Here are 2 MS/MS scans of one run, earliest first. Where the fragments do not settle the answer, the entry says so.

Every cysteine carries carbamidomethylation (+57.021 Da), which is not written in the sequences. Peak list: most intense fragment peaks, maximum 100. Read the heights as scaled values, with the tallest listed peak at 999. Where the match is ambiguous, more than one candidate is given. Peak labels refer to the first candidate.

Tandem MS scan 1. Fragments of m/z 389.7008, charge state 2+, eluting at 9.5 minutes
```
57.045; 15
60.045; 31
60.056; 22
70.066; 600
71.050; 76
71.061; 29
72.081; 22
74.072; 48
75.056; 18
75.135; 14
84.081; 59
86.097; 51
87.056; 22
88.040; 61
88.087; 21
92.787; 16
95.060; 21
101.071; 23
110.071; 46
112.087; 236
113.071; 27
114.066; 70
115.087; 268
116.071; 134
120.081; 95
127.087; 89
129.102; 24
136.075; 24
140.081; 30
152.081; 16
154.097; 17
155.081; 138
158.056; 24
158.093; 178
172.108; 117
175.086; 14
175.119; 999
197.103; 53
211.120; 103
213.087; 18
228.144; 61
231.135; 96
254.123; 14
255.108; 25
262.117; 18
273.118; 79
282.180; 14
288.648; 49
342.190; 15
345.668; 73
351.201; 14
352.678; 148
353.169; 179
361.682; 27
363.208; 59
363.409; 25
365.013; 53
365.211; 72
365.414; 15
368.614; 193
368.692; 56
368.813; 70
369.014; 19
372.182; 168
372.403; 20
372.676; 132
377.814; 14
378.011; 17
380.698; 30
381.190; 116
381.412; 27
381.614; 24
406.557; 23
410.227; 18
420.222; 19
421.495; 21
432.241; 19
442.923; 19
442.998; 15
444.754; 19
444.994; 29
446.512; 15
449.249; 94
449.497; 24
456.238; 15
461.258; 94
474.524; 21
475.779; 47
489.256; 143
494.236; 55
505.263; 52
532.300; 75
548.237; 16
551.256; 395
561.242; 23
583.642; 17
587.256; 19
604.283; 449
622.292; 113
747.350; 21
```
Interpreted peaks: y1 (175.119), y4 (494.236), y5 (551.256), b2 (228.144), b4 (342.190), b5 (489.256), b6 (604.283), y1-NH3 (158.093), y2-NH3 (273.118), y6-NH3++ (352.678), b2-NH3 (211.120), b6-NH3 (587.256), a5 (461.258), precursor-H2O++ (380.698), precursor-NH3++ (381.190), GGF internal (262.117), Imm-D (88.040), Imm-R-NH3 (112.087), Imm-F (120.081)
Shortlist:
1. GR(+14.02)GGFDR 0.75

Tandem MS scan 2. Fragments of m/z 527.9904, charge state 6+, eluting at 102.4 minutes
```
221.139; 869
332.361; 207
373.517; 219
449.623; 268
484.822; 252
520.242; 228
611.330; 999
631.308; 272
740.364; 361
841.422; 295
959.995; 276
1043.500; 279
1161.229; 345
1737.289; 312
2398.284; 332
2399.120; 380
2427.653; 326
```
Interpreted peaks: no ion series assigned
Shortlist: no peptide assigned

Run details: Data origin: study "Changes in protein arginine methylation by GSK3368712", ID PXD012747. The sample analysed here came from Homo sapiens. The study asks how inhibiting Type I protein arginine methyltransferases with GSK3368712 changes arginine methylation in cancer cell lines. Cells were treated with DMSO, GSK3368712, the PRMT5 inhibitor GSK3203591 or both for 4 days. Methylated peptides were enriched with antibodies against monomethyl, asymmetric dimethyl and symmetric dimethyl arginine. The proteins were cleaved with trypsin. Fragmented by HCD.